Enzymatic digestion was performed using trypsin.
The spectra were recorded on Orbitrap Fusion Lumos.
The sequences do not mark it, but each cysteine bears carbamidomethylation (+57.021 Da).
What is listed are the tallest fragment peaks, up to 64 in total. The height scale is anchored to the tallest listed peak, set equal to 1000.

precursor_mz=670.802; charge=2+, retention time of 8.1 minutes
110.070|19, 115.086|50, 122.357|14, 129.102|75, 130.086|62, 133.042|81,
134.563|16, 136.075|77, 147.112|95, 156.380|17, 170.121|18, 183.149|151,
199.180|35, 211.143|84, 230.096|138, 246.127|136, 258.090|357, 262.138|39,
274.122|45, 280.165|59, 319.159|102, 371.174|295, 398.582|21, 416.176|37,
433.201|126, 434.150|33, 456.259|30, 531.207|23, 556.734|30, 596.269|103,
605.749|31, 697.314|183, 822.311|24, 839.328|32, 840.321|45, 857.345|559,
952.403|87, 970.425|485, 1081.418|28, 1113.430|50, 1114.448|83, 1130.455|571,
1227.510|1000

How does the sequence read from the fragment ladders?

With a charge of 2+, the precursor at m/z 670.802 amounts to 1339.589 Da as a neutral molecule.

Reading the y ions from the C-terminus, with water plus a proton (19.018) as the start:
y1 147.112: +128.094 = K
y2 262.138: +115.026 = D
y3 319.159: +57.021 = G
y4 433.201: +114.042 = N
y5 596.269: +163.068 = Y
y6 697.314: +101.045 = T
y7 857.345: +160.031 = C(+57.02)
y8 970.425: +113.080 = L/I
y9 1130.455: +160.030 = C(+57.02)
y10 1227.510: +97.055 = P
Taking the last y ion from MH+ leaves 113.09 = L/I

The b-ion series, read from the N-terminus, with a start of 1.007 (one proton):
b2 211.143: +210.136 = perhaps L/I + P (order unknown)
b3 371.174: +160.031 = C(+57.02)

The peptide in the match is LPCICTYNGDK, at 1339.590 Da by calculation. These steps cannot tell L from I.

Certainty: 0.99
Fragment assignments:
* 147.112 = y1 +K
* 262.138 = y2 +D
* 319.159 = y3 +G
* 433.201 = y4 +N
* 596.269 = y5 +Y
* 697.314 = y6 +T
* 857.345 = y7 +C
* 970.425 = y8 +I
* 1130.455 = y9 +C
* 1227.510 = y10 +P
* 211.143 = b2 +LP
* 371.174 = b3 +C
* 129.102 = y1-H2O
* 130.086 = y1-NH3
* 416.176 = y4-NH3
* 839.328 = y7-H2O
* 840.321 = y7-NH3
* 952.403 = y8-H2O
* 1113.430 = y9-NH3
* 556.734 = y9-H2O²⁺
* 605.749 = y10-NH3²⁺
* 183.149 = a2
* 230.096 = int. PC-CO
* 246.127 = int. CI-CO
* 258.090 = int. PC
* 274.122 = int. CI
* 434.150 = int. CIC
* 531.207 = int. PCIC
* 133.042 = immonium C(cam)
* 136.075 = immonium Y